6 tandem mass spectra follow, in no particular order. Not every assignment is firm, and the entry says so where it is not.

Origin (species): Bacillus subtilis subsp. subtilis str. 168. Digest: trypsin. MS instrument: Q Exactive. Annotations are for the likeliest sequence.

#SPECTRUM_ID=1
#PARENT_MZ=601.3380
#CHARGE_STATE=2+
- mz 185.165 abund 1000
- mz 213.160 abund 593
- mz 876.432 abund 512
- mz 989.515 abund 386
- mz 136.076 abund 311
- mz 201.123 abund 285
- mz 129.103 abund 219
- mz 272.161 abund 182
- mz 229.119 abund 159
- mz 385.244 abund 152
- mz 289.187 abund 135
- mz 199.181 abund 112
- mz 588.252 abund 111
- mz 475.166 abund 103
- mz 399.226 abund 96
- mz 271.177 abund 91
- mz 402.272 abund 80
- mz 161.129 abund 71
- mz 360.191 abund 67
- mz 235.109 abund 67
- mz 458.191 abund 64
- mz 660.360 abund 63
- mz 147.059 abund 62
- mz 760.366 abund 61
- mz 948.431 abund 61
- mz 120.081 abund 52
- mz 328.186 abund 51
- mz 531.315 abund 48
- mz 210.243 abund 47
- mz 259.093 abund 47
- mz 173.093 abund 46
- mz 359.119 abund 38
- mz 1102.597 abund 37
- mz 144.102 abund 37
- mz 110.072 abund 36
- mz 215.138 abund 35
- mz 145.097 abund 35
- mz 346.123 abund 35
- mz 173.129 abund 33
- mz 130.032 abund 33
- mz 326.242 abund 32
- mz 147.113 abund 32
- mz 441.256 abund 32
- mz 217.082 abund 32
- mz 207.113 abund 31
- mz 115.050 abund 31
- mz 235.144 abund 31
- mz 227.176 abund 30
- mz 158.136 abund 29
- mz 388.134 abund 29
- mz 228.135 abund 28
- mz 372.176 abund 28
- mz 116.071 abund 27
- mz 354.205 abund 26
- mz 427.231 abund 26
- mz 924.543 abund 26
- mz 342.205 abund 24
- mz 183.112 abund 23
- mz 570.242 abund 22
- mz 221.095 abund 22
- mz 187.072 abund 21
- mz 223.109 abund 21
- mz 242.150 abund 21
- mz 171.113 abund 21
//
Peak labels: no assignments
Sequence: unidentified

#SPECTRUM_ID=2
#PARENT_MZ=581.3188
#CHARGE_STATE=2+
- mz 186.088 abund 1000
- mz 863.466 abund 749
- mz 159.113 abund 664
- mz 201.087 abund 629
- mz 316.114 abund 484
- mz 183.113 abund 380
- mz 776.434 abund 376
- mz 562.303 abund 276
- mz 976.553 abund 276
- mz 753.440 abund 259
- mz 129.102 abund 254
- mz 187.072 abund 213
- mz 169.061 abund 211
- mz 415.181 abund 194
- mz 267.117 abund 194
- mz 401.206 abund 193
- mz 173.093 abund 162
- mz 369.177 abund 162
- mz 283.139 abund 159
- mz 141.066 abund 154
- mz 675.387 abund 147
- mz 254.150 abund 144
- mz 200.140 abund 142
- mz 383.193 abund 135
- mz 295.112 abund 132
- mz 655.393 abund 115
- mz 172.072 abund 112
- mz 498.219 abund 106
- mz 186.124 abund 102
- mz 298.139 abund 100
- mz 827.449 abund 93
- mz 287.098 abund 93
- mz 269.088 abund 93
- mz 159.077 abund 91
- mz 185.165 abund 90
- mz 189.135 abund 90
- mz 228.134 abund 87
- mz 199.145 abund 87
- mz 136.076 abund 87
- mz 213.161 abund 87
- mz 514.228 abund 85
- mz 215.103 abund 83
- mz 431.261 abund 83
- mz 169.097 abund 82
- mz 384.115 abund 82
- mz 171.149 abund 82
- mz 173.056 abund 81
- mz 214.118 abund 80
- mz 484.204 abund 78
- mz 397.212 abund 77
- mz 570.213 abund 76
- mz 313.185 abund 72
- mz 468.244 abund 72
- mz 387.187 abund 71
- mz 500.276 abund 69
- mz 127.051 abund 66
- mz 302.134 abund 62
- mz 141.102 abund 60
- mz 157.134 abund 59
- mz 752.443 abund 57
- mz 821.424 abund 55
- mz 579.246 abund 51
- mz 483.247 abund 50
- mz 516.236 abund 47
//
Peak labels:
mz,ion
189.14,y1 +R(me)
431.26,y3 +IE
562.30,y4 +M
675.39,y5 +L
776.43,y6 +T
863.47,y7 +S
976.55,y8 +L
186.09,b2 +AN
169.06,b2-NH3
369.18,b4-NH3
Sequence: ANLSTLMIER(me)
Confidence: 0.60
Other possibilities: ANLSTLMIE(me)R (confidence 0.30)
These differ only in where the modification sits.
Protein match: Thioredoxin reductase (trxB, P80880) | Species: Bacillus subtilis

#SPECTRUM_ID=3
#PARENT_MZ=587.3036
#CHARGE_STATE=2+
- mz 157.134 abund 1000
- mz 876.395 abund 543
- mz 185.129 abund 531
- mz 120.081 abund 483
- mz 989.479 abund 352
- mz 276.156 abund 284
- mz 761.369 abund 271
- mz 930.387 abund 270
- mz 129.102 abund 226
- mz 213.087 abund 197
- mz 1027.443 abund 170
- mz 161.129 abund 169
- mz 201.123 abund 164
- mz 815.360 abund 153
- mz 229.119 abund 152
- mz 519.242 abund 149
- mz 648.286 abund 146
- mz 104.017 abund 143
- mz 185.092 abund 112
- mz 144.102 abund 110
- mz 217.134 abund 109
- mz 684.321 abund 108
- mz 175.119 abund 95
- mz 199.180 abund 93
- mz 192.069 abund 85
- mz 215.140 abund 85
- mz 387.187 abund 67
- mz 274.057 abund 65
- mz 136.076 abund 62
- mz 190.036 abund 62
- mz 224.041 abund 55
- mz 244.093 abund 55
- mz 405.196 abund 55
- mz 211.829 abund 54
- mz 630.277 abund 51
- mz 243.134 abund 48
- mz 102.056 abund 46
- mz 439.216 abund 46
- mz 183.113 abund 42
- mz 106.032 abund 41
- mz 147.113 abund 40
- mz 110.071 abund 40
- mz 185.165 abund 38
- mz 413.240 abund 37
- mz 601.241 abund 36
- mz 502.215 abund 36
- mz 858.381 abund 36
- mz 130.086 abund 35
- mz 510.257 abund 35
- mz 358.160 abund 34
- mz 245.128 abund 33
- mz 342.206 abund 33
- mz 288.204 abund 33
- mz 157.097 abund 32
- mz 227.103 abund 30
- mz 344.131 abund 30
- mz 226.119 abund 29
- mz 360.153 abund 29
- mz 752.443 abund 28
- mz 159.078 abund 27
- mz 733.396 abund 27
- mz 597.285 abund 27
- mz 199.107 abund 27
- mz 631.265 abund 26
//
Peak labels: no assignments
Sequence: not identified

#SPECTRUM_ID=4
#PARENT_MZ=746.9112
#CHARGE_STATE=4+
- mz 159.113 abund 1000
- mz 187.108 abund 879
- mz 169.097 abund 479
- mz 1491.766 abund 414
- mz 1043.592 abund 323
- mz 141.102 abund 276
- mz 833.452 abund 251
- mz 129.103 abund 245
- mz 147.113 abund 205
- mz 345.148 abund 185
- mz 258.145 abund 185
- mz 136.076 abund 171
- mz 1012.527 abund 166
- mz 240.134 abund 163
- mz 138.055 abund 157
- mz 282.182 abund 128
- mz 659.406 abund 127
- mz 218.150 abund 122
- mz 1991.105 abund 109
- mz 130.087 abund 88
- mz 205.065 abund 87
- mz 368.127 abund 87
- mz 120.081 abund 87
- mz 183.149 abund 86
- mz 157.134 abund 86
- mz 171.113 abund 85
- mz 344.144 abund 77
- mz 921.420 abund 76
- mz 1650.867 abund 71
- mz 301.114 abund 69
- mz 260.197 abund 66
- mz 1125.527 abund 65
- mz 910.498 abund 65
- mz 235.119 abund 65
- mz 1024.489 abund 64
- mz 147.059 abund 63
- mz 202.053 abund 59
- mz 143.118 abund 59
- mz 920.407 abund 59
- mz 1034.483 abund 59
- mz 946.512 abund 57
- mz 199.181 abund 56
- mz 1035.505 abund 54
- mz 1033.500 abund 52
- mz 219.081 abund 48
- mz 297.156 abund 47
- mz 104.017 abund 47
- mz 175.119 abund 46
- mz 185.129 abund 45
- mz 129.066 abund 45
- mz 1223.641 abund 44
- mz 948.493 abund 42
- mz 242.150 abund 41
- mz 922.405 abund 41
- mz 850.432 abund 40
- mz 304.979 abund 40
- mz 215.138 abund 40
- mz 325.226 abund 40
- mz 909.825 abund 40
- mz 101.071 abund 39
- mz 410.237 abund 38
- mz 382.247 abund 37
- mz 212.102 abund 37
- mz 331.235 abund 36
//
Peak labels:
mz,ion
147.11,y1 +K
218.15,y2 +A
331.24,y3 +I
659.41,y7
833.45,y8 +C[+71.0371]
1043.59,y10 +PI
1650.87,y15
946.51,y17^2 +LK
1991.11,y18 +V
1223.64,y24^2
909.83,y27^3 +PAL
187.11,b2 +SV
258.15,b3 +A
129.10,y1-H2O
130.09,y1-NH3
169.10,b2-H2O
240.13,b3-H2O
159.11,a2
101.07,internal GA-CO
129.07,internal GA
143.12,internal VA-CO
157.13,internal AL-CO
171.11,internal VA
185.13,internal AL
215.14,internal TL
235.12,internal PH
242.15,internal ALG
282.18,internal PAL
410.24,internal PALGA
Sequence: SVAPALGAGNGVVLKPHE[+14.0157]ETPIC[+71.0371]GGTLIAK
Confidence: 0.20
Other possibilities: SVAPALGAGNGVVLKPHEE[+14.0157]TPIC[+71.0371]GGTLIAK (confidence 0.20)
These differ only in where the modification sits.

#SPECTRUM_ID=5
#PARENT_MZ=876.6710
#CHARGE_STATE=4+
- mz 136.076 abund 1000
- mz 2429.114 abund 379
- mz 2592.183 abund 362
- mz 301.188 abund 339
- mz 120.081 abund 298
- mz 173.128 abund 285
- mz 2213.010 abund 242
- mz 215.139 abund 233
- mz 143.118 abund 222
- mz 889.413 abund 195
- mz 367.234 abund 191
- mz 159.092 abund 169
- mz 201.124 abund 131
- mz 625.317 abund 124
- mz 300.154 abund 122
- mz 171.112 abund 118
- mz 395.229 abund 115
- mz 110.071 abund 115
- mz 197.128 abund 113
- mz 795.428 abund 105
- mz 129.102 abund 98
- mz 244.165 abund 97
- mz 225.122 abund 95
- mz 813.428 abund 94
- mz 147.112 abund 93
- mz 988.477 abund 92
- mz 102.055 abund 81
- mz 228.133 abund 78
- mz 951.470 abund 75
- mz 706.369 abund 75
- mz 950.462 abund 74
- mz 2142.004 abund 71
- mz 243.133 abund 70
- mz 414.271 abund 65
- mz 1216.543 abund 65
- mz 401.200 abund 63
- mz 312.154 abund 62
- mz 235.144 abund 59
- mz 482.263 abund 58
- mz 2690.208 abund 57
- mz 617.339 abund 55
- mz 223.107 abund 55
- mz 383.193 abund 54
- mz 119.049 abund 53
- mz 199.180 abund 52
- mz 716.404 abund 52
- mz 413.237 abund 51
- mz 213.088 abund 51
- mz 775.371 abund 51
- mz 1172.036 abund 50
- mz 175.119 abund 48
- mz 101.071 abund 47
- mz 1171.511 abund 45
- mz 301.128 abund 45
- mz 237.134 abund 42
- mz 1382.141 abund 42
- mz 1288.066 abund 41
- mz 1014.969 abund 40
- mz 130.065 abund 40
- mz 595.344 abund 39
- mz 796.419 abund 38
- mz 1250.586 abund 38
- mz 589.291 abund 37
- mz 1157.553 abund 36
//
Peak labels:
mz,ion
147.11,y1 +K
244.17,y2 +P
301.19,y3 +G
414.27,y4 +I
2142.00,y19
2213.01,y20 +A
2429.11,y22 +SE
2592.18,y23 +Y
243.13,b2 +EL
300.15,b3 +G
413.24,b4 +I
813.43,b8
129.10,y1-H2O
1288.07,y23-NH3^2
225.12,b2-H2O
395.23,b4-H2O
625.32,b6-H2O
795.43,b8-H2O
102.06,a1
215.14,a2
143.12,internal LG-CO
171.11,internal LG
173.13,internal TV-CO
201.12,internal TV
237.13,internal HV
401.20,internal GIET
110.07,Imm-H
120.08,Imm-F
136.08,Imm-Y
Sequence: ELGIETVAVYSEADKDALHVQ[-17.0265]MADEAFC[+71.0371]IGPK
Confidence: 0.30

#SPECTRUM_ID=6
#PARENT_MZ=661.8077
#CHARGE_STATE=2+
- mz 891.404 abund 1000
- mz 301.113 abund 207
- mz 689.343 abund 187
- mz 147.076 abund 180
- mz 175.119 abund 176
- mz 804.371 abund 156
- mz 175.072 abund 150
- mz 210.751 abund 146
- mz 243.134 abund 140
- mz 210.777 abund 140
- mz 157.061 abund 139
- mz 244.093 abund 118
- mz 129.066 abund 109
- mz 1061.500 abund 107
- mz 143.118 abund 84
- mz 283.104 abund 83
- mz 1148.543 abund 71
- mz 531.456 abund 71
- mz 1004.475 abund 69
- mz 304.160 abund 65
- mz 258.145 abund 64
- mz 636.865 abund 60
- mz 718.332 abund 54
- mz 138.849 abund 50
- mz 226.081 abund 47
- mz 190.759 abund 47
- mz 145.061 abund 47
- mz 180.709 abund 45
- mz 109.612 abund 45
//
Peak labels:
mz,ion
175.12,y1 +R
304.16,y2 +E
689.34,y5 +E(me)EI
804.37,y6 +D
891.40,y7 +S
1004.48,y8 +L
1061.50,y9 +G
1148.54,y10 +S
175.07,b2 +SS
157.06,b2-H2O
244.09,b3-H2O
301.11,b4-H2O
147.08,a2
145.06,internal SG
243.13,internal EI
258.15,internal SGL
Sequence: SSSGLSDE(me)EIER
Confidence: 0.40
Other possibilities: SSSGLSDEE(me)IER (confidence 0.40); SSSGLSDEEIE(me)R (confidence 0.05)
These differ only in where the modification sits.
Protein match: Chaperone protein DnaK (dnaK, P17820) | Species: Bacillus subtilis